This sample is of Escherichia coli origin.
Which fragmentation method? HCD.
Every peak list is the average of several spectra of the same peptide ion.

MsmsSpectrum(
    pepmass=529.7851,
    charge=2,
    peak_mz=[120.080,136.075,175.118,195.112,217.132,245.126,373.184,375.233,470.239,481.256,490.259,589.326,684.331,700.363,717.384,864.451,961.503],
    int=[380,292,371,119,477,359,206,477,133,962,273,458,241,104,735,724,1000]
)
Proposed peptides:
- PPFQVDLSR (99%)
Mods: none | Chemical formula: C48H75N13O14 | Matched intensity: 89% | Bond coverage: 7 of 8 | Residues whose order the peaks leave open: L7-S8
Annotated peaks:
- 961.503: y(8)
- 481.256: y(8) 2+
- 717.384: y(6)
- 864.451: y(7)
- 375.233: y(3)
- 589.326: y(5)
- 120.080: imm. F
- 175.118: y(1)
- 245.126: y(2)-NH3
- 490.259: y(4)
- 684.331: b(6)
- 373.184: PFQ internal
- 470.239: b(4)
- 195.112: b(2)
- 700.363: y(6)-NH3